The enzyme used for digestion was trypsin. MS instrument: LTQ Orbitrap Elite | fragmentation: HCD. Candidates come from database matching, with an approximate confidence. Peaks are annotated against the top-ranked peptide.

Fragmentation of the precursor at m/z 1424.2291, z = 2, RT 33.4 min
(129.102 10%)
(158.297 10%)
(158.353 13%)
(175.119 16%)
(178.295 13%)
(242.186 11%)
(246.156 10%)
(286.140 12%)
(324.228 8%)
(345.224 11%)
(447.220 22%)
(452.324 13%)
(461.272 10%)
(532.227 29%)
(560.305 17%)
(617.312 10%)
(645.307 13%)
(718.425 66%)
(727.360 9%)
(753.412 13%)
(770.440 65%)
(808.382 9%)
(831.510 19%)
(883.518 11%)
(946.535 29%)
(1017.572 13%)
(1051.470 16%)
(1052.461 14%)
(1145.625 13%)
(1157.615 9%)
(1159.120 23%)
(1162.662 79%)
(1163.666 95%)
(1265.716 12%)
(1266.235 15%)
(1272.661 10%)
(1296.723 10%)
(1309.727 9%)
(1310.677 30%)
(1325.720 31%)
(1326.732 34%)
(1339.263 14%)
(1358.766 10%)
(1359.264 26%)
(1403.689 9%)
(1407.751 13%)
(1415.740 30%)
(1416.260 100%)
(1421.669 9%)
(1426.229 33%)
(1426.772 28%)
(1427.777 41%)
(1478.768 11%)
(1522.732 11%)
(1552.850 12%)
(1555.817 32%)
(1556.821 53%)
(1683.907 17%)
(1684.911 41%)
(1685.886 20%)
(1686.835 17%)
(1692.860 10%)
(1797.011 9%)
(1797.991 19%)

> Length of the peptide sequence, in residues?
Its length is 24 residues.

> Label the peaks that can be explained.
- 175.119: y1+
- 246.156: y2+
- 345.224: y3+
- 718.425: y6+
- 831.510: y7+
- 1162.662: y10+
- 1325.720: y11+
- 1426.772: y12+
- 1555.817: y13+
- 1683.907: y14+
- 1797.011: y15+
- 532.227: b5+
- 645.307: b6+
- 808.382: b7+
- 1051.470: b9+
- 1421.669: b12+
- 1522.732: b13+
- 1145.625: y10-NH3+
- 1403.689: b12-H2O+
- 617.312: a6+
- 324.228: internal-LPL
- 1163.666: y10+ isotope
- 1326.732: y11+ isotope
- 1427.777: y12+ isotope
- 1556.821: y13+ isotope

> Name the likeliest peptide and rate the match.
LDSTDIYNELKETYPAYLPLYVAR
Reliability: 99%

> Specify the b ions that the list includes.
b5, b6, b7, b9, b12 and b13.